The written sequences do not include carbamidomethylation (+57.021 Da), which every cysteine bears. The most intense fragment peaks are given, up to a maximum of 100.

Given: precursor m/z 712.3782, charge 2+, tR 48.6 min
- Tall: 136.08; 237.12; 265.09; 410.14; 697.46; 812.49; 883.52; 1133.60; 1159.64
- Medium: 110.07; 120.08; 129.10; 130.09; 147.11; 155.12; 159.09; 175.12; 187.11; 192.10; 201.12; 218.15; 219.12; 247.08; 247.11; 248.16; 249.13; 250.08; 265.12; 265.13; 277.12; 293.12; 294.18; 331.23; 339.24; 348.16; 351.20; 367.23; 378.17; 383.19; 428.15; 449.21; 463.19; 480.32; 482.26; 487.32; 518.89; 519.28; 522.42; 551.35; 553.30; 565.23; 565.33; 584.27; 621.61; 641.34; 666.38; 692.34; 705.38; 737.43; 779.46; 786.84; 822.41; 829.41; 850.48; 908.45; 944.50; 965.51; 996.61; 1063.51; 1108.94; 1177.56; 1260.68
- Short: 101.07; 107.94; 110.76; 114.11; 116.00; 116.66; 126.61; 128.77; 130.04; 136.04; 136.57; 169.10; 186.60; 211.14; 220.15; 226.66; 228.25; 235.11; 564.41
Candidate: YTM[+31.9898]LADPLGVLAK
Confidence: good
Backbone bonds with an ion: 10 of 12; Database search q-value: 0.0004; Precursor neutral mass: 1422.742 Da; Order taken from the database: P7-L8, G9-V10
Matched peaks: 147.11 is y1+ +K; 218.15 is y2+ +A; 331.23 is y3+ +L; 487.32 is y5+ +GV; 697.46 is y7+ +PL; 812.49 is y8+ +D; 883.52 is y9+ +A; 996.61 is y10+ +L; 1159.64 is y11+ +M[+31.9898]; 1260.68 is y12+ +T; 265.12 is b2+ +YT; 428.15 is b3+ +M[+31.9898]; 129.10 is y1-H2O+; 130.09 is y1-NH3+; 201.12 is y2-NH3+; 247.11 is b2-H2O+; 410.14 is b3-H2O+; 237.12 is a2+; 211.14 is int PL; 247.08 is int TM[+31.9898]-H2O; 249.13 is int M[+31.9898]L-CO; 265.09 is int TM[+31.9898]; 277.12 is int M[+31.9898]L; 348.16 is int M[+31.9898]LA; 367.23 is int PLGV; 378.17 is int TM[+31.9898]L; 383.19 is int DPLG; 449.21 is int TM[+31.9898]LA; 463.19 is int M[+31.9898]LAD; 480.32 is int PLGVL; 551.35 is int PLGVLA; 136.08 is Y immonium

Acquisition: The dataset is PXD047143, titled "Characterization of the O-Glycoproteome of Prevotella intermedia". Sample origin: Prevotella intermedia ATCC 25611 = DSM 20706. Protease for the digest: trypsin. Mass spectrometer: Orbitrap Fusion Lumos.